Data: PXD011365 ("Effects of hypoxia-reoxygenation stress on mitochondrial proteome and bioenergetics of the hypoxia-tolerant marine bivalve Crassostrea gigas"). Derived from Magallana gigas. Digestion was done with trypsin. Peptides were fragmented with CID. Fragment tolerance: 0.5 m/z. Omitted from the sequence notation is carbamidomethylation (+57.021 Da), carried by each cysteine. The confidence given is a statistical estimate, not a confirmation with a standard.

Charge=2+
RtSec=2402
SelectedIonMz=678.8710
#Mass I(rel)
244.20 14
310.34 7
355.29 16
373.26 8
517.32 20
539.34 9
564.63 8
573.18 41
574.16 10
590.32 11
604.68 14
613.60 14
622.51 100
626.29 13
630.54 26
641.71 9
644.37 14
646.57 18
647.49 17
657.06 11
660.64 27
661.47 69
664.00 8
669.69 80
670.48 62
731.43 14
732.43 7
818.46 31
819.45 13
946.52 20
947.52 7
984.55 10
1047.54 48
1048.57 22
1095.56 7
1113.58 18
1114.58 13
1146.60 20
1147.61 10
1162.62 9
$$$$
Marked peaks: 244.20 = y2, 373.26 = y3, 644.37 = y6, 731.43 = y7, 818.46 = y8, 946.52 = y9, 1047.54 = y10, 1146.60 = y11, 622.51 = y12²⁺, 310.34 = b3, 539.34 = b5, 626.29 = b6, 984.55 = b10, 1113.58 = b11, 355.29 = y3-H2O, 1095.56 = b11-H2O, 669.69 = precursor-H2O²⁺, 732.43 = y7 M+1, 819.45 = y8 M+1, 947.52 = y9 M+1, 1048.57 = y10 M+1, 1114.58 = b11 M+1, 1147.61 = y11 M+1
Sequence: LPVTQSSTAVEPK
Assignment confidence: near certain
Mods: none | Formula: C59H101N15O21 | Monoisotopic mass: 1355.7296 Da | Precursor mass error: -1.6 ppm | Matched intensity: 57% | Residues whose order the peaks leave open: T8-V10, P12-K13